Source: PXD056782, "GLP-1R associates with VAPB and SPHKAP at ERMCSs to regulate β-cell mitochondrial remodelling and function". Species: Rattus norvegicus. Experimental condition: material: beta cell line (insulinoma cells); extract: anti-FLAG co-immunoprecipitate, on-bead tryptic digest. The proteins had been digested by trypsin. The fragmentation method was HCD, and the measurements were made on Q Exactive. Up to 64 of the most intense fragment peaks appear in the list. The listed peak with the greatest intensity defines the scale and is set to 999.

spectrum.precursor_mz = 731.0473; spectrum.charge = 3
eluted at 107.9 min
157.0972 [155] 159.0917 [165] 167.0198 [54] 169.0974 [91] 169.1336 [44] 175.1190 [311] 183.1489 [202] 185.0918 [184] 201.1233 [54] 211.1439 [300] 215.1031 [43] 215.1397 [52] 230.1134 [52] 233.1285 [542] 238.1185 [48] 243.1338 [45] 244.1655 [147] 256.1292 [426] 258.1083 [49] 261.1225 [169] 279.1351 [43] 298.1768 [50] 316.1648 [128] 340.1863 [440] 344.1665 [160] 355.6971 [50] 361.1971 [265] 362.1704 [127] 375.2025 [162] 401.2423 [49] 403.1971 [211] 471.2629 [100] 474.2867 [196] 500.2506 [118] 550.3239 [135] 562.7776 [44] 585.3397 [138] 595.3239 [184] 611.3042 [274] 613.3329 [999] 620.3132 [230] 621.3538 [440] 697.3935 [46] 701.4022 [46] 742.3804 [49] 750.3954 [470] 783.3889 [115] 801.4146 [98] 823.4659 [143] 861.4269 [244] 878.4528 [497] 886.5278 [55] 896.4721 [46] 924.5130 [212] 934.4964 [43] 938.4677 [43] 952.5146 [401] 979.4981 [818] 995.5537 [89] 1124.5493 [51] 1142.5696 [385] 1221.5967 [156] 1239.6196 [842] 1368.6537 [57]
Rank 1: SPAFPLPLEPYTQEFLWR
Estimated probability: 0.99
Modifications: none
Theoretical neutral mass: 2190.1150 Da
Mass error: +2.3 ppm
Explained intensity: 90%
Bonds covered: 15 of 17
Source protein: General transcription factor 3C polypeptide 1 (Gtf3c1, Q63505)
Protein's organism: Rattus norvegicus
Precursor neutral mass: 2190.120 Da
Assignments: 175.1190 = y1, 361.1971 = y2, 474.2867 = y3, 621.3538 = y4, 750.3954 = y5, 878.4528 = y6, 979.4981 = y7, 1142.5696 = y8, 1239.6196 = y9, 620.3132 = y9²⁺, 1368.6537 = y10, 185.0918 = b2, 256.1292 = b3, 403.1971 = b4, 500.2506 = b5, 613.3329 = b6, 823.4659 = b8, 952.5146 = b9, 344.1665 = y2-NH3, 861.4269 = y6-NH3, 1124.5493 = y8-H2O, 562.7776 = y8-H2O²⁺, 1221.5967 = y9-H2O, 611.3042 = y9-H2O²⁺, 238.1185 = b3-H2O, 595.3239 = b6-H2O, 934.4964 = b9-H2O, 157.0972 = a2, 375.2025 = a4, 585.3397 = a6, 924.5130 = a9, 169.0974 = internal PA, 183.1489 = internal PL-CO, 211.1439 = internal PL, 215.1397 = internal LE-CO, 230.1134 = internal TQ, 233.1285 = internal PY-CO, 243.1338 = internal LE, 258.1083 = internal QE, 261.1225 = internal PY, 316.1648 = internal PAF, 340.1863 = internal PLE, 362.1704 = internal PYT, 550.3239 = internal PLPLE, 159.0917 = imm W